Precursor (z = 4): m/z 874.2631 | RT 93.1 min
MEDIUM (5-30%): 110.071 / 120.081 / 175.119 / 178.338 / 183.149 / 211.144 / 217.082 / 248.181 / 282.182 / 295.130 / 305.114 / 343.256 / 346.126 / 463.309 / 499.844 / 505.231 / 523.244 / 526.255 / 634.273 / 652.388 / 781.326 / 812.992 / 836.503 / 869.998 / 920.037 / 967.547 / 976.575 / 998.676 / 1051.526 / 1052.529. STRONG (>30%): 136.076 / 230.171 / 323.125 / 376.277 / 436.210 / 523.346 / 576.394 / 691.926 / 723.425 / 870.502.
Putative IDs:
1) [TMT6plex]-LAQK[TMT6plex]VPTADLEDVLPLAEDITNILSK[TMT6plex] (strong, 90%)
Calculated mass: 3493.0263 Da | Precursor error: -0.9 ppm | Bond coverage: 11 of 25 | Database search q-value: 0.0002 | From protein: Vitamin D-binding protein (GC, P02774) | Taxon: Homo sapiens | Neutral mass: 3493.023 Da | Order taken from the database: A2-V5, P6-D9, L10-E11, L16-I23
Peak identities: y1 at 376.28, y2 at 463.31, y3 at 576.39, y11^2+ at 723.43, b1 at 343.26, b5 at 998.68, b5^2+ at 499.84, b9^2+ at 691.93, b11^2+ at 812.99, b12^2+ at 870.50, b13^2+ at 920.04, b14^2+ at 976.58, int. LP-CO at 183.15, int. LP at 211.14, int. PLA at 282.18, int. PLAED at 526.26, tag ion at 230.17

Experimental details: Organism(s): Homo sapiens. Sample details: material: lower extremity artery. Cleavage enzyme: trypsin. MS2 spectra: HCD, acquired on TripleTOF 5600.